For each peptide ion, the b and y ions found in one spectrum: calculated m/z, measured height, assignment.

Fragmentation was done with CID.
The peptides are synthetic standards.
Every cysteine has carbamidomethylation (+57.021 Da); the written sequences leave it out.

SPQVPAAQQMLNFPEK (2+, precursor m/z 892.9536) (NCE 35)
[276.155,0.001] "y2"
[313.151,0.030] "b3"
[373.208,0.066] "y3"
[412.219,0.182] "b4"
[509.272,0.004] "b5"
[520.277,0.049] "y4"
[567.784,0.003] "y9^2+"
[580.309,0.011] "b6"
[603.303,0.003] "y10^2+"
[634.320,0.044] "y5"
[638.821,0.004] "y11^2+"
[651.346,0.020] "b7"
[687.348,0.189] "y12^2+"
[736.882,0.052] "y13^2+"
[747.404,0.042] "y6"
[779.405,0.031] "b8"
[800.911,0.027] "y14^2+"
[849.438,0.045] "y15^2+"
[878.444,0.025] "y7"
[907.463,0.006] "b9"
[1006.503,0.042] "y8"
[1038.504,0.020] "b10"
[1134.561,0.056] "y9"
[1151.588,0.039] "b11"
[1205.598,0.057] "y10"
[1265.631,0.039] "b12"
[1276.635,0.022] "y11"
[1373.688,1.000] "y12"
[1412.699,0.074] "b13"
[1472.757,0.046] "y13"
[1509.752,0.003] "b14"
[1600.815,0.012] "y14"
[1638.794,0.009] "b15"

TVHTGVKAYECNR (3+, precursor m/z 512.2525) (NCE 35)
[145.085,0.001] "y2^2+"
[175.119,0.010] "y1"
[201.123,0.091] "b2"
[220.119,0.003] "b4^2+"
[225.100,0.001] "y3^2+"
[248.629,0.003] "b5^2+"
[289.162,0.051] "y2"
[298.164,0.023] "b6^2+"
[338.182,0.181] "b3"
[362.211,0.022] "b7^2+"
[371.153,0.043] "y5^2+"
[397.730,0.061] "b8^2+"
[406.671,0.057] "y6^2+"
[439.230,0.048] "b4"
[449.193,0.155] "y3"
[470.719,0.127] "y7^2+"
[496.251,0.032] "b5"
[520.253,0.031] "y8^2+"
[543.783,0.034] "b10^2+"
[548.764,0.244] "y9^2+"
[578.235,0.221] "y4"
[595.320,0.082] "b6"
[599.288,0.698] "y10^2+"
[623.798,0.007] "b11^2+"
[667.817,1.000] "y11^2+"
[680.819,0.017] "b12^2+"
[717.351,0.024] "y12^2+"
[723.415,0.063] "b7"
[741.298,0.187] "y5"
[794.452,0.009] "b8"
[812.336,0.150] "y6"
[940.431,0.019] "y7"
[957.515,0.003] "b9"
[1039.499,0.001] "y8"
[1086.558,0.001] "b10"
[1096.520,0.017] "y9"
[1197.568,0.002] "y10"

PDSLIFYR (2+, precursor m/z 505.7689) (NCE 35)
[175.119,0.034] "y1"
[213.087,0.333] "b2"
[300.119,0.216] "b3"
[338.182,0.164] "y2"
[356.213,0.001] "y5^2+"
[399.729,0.002] "y6^2+"
[413.203,0.291] "b4"
[457.243,0.003] "y7^2+"
[485.251,1.000] "y3"
[526.287,0.201] "b5"
[598.335,0.999] "y4"
[673.356,0.079] "b6"
[711.419,0.226] "y5"
[798.451,0.974] "y6"
[836.419,0.037] "b7"
[913.478,0.310] "y7"

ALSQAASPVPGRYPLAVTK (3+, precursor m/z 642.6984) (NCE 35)
[185.128,0.015] "b2"
[248.160,0.006] "y2"
[272.160,0.030] "b3"
[347.229,0.006] "y3"
[396.237,0.003] "y7^2+"
[400.219,0.028] "b4"
[418.266,0.002] "y4"
[471.256,0.171] "b5"
[474.287,0.005] "y8^2+"
[502.798,0.004] "y9^2+"
[531.350,0.002] "y5"
[542.293,0.077] "b6"
[551.324,0.232] "y10^2+"
[568.315,0.015] "b12^2+"
[600.859,0.018] "y11^2+"
[628.403,0.021] "y6"
[629.325,0.070] "b7"
[649.385,0.120] "y12^2+"
[649.846,0.120] "b13^2+"
[692.901,0.532] "y13^2+"
[698.373,0.001] "b14^2+"
[728.420,1.000] "y14^2+"
[763.938,0.648] "y15^2+"
[790.433,0.006] "b16^2+"
[791.466,0.013] "y7"
[825.446,0.033] "b9"
[827.967,0.176] "y16^2+"
[871.483,0.685] "y17^2+"
[890.491,0.004] "b18^2+"
[922.499,0.003] "b10"
[928.025,0.005] "y18^2+"
[979.521,0.003] "b11"
[1004.589,0.001] "y9"
[1101.641,0.015] "y10"
[1298.685,0.001] "b13"

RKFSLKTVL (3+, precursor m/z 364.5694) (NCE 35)
[132.102,0.225] "y1"
[143.105,0.002] "b2^2+"
[216.640,0.035] "b3^2+"
[231.170,0.023] "y2"
[260.156,0.018] "b4^2+"
[285.203,0.064] "b2"
[287.202,0.008] "y5^2+"
[316.698,0.013] "b5^2+"
[330.718,0.020] "y6^2+"
[332.218,0.013] "y3"
[380.745,0.214] "b6^2+"
[404.252,0.033] "y7^2+"
[431.269,0.111] "b7^2+"
[432.272,0.035] "b3"
[460.313,0.078] "y4"
[468.300,0.015] "y8^2+"
[480.803,1.000] "b8^2+"
[519.304,0.007] "b4"
[573.397,0.040] "y5"
[632.388,0.016] "b5"
[660.429,0.019] "y6"
[760.483,0.053] "b6"
[807.497,0.004] "y7"
[861.531,0.001] "b7"